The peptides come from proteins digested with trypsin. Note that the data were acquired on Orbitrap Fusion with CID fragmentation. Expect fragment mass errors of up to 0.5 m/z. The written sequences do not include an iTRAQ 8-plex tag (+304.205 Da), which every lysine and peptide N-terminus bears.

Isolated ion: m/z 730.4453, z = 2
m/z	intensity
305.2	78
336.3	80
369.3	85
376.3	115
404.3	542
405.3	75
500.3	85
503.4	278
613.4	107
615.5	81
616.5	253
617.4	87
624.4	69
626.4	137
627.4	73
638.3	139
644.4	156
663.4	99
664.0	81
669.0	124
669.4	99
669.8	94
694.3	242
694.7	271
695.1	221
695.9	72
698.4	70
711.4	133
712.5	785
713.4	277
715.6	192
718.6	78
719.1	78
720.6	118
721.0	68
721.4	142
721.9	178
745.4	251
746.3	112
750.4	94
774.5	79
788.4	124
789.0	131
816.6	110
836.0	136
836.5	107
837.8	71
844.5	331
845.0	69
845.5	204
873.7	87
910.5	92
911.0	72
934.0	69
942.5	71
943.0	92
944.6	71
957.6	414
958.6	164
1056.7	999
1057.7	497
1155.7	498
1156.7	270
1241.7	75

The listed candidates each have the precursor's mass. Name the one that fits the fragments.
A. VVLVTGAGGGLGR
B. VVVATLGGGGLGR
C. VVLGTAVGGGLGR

A (VVLVTGAGGGLGR). Looking at matched b and y ions, we get 12 for A, 6 for B and 10 for C.

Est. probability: 99%
Annotation: y12+ = 1056.7, b1+ = 404.3, y12+ 13C = 1057.7, y11+ = 957.6, y10+ = 844.5, b2+ = 503.4, b3+ = 616.5, y9+ = 745.4, b4+ = 715.6, y11+ 13C = 958.6, y8+ = 644.4, parent-H2O++ = 721.4, y8-H2O+ = 626.4, a1+ = 376.3, y9+ 13C = 746.3, b5+ = 816.6, b3+ 13C = 617.4, b6+ = 873.7, b1+ 13C = 405.3, b7+ = 944.6